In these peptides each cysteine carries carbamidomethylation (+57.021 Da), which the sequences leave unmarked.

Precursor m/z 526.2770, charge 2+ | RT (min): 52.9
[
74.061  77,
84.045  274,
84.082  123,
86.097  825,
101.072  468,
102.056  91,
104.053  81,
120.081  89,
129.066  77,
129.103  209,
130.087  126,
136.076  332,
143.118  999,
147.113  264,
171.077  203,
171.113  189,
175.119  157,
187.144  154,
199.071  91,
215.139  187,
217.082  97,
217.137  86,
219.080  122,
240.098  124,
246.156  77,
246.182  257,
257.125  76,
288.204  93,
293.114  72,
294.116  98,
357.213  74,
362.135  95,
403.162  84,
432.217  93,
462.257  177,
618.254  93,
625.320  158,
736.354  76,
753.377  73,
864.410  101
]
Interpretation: GLQQYSEVK (99%)
Modifications: none; Formula: C46H74N12O16; Monoisotopic mass: 1050.5346 Da; Intensity explained: 72%; Cleavages seen: 6 of 8; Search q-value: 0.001; Precursor neutral mass: 1050.539 Da
Labelled peaks: 84.045 [imm(E-H2O)]; 84.082 [imm(K-NH3)]; 86.097 [imm(L/I)]; 101.072 [imm(Q)]; 102.056 [imm(E)]; 129.103 [y1-H2O]; 130.087 [y1-NH3]; 136.076 [imm(Y)]; 143.118 [a2]; 147.113 [y1]; 171.113 [b2]; 199.071 [int(SE-H2O)]; 217.082 [int(SE)]; 246.182 [y2]; 257.125 [int(QQ)]; 357.213 [y3-H2O]; 432.217 [y7-H2O^2+]; 462.257 [y4]; 625.320 [y5]; 736.354 [y6-NH3]; 753.377 [y6]; 864.410 [y7-NH3]

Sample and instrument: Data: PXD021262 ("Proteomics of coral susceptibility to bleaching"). The sample: organism: Montipora capitata; material: coral tissue and skeletal matrix. The protease used was trypsin. Acquisition details: instrument Q Exactive, fragmentation HCD.